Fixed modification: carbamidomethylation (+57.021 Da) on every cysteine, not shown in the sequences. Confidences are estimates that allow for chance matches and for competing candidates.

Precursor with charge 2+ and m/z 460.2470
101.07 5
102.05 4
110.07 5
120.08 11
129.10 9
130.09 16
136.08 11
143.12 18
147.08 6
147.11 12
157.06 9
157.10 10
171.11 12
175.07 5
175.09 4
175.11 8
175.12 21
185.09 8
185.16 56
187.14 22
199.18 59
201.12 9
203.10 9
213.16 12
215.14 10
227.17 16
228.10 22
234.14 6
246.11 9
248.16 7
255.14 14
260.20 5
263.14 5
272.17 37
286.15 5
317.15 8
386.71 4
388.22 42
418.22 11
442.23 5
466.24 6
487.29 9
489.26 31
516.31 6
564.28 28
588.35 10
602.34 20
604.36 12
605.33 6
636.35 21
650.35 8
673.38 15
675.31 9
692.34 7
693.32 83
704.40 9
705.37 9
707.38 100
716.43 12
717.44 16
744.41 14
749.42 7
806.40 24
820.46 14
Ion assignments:
175.12,y1+ +R
272.17,y2+ +P
564.28,y4+ +YE
693.32,y5+ +E
806.40,y6+ +L
227.17,b2+ +LL
255.14,y2-NH3+
675.31,y5-H2O+
199.18,a2+
102.05,immonium E
136.08,immonium Y
First choice: LLEYEPR (99%)
Molecular formula: C42H66N10O13; Mass error: -1.8 ppm; Intensity explained: 30%; Cleavages seen: 5 of 6; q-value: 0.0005; Organism: Homo sapiens; Order taken from the database: Y4-E5
Likely also present: VIAGLYQR/2 at m/z 460.27, with b2+ 213.16, y3+ 466.24, y5+ 636.35, y6+ 707.38, y7+ 820.46

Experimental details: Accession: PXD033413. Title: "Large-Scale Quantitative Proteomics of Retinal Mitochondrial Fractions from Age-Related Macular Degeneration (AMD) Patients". This sample is of Homo sapiens origin. RPE pellets freeze/thawed, differential centrifugation to organelle-enriched fraction; surfactant cocktail extraction, precipitation, on-pellet tryptic digestion; nano-LC (65 cm C18, 180 min) Orbitrap Fusion Lumos DDA, HCD, 240k MS1 (IonStar label-free). Sample details: material: retinal pigment epithelium, organelle-enriched fraction; clinical group: no AMD (Minnesota Grading System stage 1). Digestion enzyme: trypsin. The spectra were recorded on Orbitrap Fusion Lumos.